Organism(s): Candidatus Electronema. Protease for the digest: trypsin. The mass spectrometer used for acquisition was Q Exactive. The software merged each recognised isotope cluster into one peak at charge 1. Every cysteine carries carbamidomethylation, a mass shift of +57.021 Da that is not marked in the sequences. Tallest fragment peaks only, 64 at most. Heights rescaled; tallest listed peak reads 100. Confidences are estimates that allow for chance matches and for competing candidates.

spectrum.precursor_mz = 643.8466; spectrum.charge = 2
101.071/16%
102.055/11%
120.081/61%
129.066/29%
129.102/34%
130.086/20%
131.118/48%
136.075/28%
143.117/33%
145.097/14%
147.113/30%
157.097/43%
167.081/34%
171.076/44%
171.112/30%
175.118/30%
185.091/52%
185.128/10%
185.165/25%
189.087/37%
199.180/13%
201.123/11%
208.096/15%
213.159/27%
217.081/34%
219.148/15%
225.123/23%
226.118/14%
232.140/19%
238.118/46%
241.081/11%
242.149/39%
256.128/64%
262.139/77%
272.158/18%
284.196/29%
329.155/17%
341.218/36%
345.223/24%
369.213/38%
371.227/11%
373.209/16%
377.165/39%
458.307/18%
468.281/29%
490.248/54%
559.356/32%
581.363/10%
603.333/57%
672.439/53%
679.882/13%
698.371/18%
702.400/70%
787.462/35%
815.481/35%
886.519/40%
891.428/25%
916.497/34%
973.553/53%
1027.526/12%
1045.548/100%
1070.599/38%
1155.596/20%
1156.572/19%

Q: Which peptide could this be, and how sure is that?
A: IQEEDLTILGR (confidence 0.90)

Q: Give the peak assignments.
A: 101.071: immonium Q; 102.055: immonium E; 175.118: y1; 225.123: b2-NH3; 232.140: y2; 242.149: b2; 284.196: internal ILG; 345.223: y3; 458.307: y4; 559.356: y5; 672.439: y6; 787.462: y7; 1045.548: y9; 1155.596: y10-H2O; 1156.572: y10-NH3

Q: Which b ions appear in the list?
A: b2.